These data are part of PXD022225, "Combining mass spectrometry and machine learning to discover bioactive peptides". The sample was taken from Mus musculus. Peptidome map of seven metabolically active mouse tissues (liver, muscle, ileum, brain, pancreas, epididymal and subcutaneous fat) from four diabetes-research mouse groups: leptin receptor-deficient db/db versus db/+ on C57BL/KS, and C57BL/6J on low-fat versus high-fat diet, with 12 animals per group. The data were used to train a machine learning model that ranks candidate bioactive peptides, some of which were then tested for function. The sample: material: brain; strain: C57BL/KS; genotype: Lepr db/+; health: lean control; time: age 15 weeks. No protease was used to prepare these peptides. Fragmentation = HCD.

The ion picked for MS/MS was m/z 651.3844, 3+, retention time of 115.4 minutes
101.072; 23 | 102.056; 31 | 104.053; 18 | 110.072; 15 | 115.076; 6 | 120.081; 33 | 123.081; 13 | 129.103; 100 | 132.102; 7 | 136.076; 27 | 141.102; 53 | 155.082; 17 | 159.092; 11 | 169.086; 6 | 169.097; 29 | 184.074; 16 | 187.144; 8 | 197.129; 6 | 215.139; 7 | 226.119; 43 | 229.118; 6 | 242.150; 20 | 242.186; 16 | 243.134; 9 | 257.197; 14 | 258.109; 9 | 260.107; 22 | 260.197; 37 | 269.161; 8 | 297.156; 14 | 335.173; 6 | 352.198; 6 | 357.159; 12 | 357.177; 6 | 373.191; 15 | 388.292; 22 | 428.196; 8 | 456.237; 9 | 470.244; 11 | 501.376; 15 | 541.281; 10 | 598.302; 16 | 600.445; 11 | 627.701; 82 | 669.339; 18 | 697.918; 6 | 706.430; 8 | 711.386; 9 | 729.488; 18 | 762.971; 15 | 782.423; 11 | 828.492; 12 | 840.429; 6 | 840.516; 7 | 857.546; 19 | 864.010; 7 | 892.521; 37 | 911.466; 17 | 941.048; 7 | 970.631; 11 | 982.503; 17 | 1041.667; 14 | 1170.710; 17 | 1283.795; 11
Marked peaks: y1 = 132.102, y2 = 260.197, y3 = 388.292, y4 = 501.376, y5 = 600.445, y6 = 729.488, y7 = 857.546, y8 = 970.631, y9 = 1041.667, y10 = 1170.710, y11 = 1283.795, y12^2+ = 706.430, y13^2+ = 762.971, y14^2+ = 828.492, y15^2+ = 864.010, y16^2+ = 892.521, y17^2+ = 941.048, y17^3+ = 627.701, b2 = 169.097, b3 = 226.119, b4 = 297.156, b5 = 428.196, b6 = 541.281, b7 = 669.339, b8 = 782.423, b9 = 911.466, b10 = 982.503, y2-18 = 242.186, y7-17 = 840.516, y12-17^2+ = 697.918, a2 = 141.102, a4 = 269.161, PG internal = 155.082, IE-28 internal = 215.139, EV internal = 229.118, LQ internal = 242.150, IE internal = 243.134, KK internal = 257.197, QE internal = 258.109, GAM internal = 260.107, PGAM internal = 357.159, QEV internal = 357.177, MLQ internal = 373.191, PGAML internal = 470.244, PGAMLQ internal = 598.302, imm Q = 101.072, imm E = 102.056, imm M = 104.053
Leading candidate: APGAMLQIEALQEVLKKL
Confidence in the match: confident, 99%
Mass error: +7.0 ppm | Cleavages seen: 17 of 17 | Observed mass: 1951.131 Da | Residues the ladder does not order: none